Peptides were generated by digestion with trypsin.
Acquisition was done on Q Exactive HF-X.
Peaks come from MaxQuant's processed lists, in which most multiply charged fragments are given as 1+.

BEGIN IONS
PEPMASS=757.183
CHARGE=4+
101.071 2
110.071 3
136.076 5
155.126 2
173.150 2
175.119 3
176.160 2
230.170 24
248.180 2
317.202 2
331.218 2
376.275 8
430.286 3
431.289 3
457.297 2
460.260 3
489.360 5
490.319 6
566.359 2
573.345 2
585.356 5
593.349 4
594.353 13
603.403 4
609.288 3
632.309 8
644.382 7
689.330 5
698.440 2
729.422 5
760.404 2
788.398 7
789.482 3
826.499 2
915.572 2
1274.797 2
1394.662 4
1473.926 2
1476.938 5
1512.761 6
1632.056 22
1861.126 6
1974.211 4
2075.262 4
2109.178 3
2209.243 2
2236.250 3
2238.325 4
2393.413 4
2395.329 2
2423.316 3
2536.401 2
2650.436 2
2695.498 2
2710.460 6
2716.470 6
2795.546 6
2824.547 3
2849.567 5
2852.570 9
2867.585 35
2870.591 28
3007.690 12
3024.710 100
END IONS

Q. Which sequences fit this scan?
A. (+229.16)-TEGDGVYTLNDK(+229.16)K(+229.16)QWINK(+229.16)
Confidence: 0.99
Not ruled out: none close

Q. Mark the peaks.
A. 101.07 is Imm-Q, 136.08 is Imm-Y, 230.17 is cleaved tag, 331.22 is b1, 376.28 is y1, 460.26 is b2, 490.32 is y2, 603.40 is y3, 632.31 is b4, 689.33 is b5, 760.40 is a6, 788.40 is b6, 789.48 is y4, 1274.80 is y6, 1394.66 is b11, 1632.06 is y7, 1861.13 is y9, 1974.21 is y10, 2075.26 is y11, 2109.18 is b13, 2238.33 is y12, 2395.33 is a15, 2423.32 is b15, 2536.40 is b16, 2650.44 is b17, 2695.50 is y17

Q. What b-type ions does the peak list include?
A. b1, b2, b4, b5, b6, b11, b13, b15, b16 and b17.

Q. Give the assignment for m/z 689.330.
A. m/z 689.330 is identified as b5, representing the first 5 residues (TEGDG), charge 1+.

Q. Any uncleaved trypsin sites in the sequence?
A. No cut occurred after K12 and K13, so the count is 2.